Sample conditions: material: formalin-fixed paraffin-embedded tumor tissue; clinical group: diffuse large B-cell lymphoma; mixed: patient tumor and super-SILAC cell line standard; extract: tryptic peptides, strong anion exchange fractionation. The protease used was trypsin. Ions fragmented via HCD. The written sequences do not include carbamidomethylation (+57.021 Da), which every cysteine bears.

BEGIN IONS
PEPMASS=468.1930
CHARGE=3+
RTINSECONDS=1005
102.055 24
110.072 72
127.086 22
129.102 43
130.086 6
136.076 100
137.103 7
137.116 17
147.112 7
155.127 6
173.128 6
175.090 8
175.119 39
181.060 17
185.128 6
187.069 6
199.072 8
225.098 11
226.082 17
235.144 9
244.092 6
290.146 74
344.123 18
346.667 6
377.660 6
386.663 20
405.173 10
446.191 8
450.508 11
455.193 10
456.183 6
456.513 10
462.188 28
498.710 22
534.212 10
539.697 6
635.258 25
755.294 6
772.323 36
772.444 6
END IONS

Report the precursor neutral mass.
By the relation M = (m/z − 1.00728) × 3, M is 1401.557 Da.

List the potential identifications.
ENYSHHTQ[Deamidated]DDR
Confidence in the match: very strong, 99%

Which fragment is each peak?
mz,ion
102.055,a1
110.072,H immonium
136.076,Y immonium
175.119,y1
225.098,internal SH
226.082,b2-H2O
244.092,b2
290.146,y2
377.660,y6-H2O^2+
386.663,y6^2+
405.173,y3
446.191,y7-H2O^2+
455.193,y7^2+
462.188,precursor-H2O^3+
498.710,y8^2+
534.212,y4
635.258,y5
755.294,y6-NH3
772.323,y6

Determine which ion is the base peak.
The identity of the m/z 136.076 peak is Y immonium: the immonium ion of tyrosine.